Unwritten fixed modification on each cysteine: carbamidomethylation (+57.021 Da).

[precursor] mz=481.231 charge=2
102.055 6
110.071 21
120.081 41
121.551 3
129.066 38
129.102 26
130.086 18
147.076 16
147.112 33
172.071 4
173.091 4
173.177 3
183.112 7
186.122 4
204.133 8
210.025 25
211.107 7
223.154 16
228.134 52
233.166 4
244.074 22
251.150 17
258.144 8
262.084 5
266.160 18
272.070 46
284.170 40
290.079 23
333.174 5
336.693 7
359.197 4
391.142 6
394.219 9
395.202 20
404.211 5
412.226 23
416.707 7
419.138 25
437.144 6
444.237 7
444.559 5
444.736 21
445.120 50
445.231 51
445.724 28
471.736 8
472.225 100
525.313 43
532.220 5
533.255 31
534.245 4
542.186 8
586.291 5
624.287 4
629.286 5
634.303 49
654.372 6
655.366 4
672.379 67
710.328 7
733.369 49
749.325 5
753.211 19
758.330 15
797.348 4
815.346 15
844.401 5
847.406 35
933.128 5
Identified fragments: {"147.112": "y1", "284.170": "y2", "412.226": "y3", "525.313": "y4", "672.379": "y5", "336.693": "y5++", "416.707": "y6++", "290.079": "b2", "437.144": "b3", "815.346": "b6", "129.102": "y1-H2O", "130.086": "y1-NH3", "266.160": "y2-H2O", "394.219": "y3-H2O", "395.202": "y3-NH3", "272.070": "b2-H2O", "419.138": "b3-H2O", "532.220": "b4-H2O", "102.055": "a1", "262.084": "a2", "472.225": "precursor-H2O++", "110.071": "imm. H", "120.081": "imm. F"}
ID: ECFLQHK
Estimated probability: 0.99
Monoisotopic mass: 960.4487 Da
Explained intensity: 47%
Cleavages seen: 6 of 6
From protein: Albumin (ALB, P02768)
Organism: Homo sapiens
Observed mass: 960.447 Da
Stretches of unproven order: none

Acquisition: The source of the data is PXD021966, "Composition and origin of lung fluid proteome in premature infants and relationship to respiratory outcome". Organism: Homo sapiens. Conditions of this sample: material: tracheal aspirate; clinical group: intubated premature infant with lung injury. Proteins were cut into peptides with trypsin. Acquired on Q Exactive with HCD.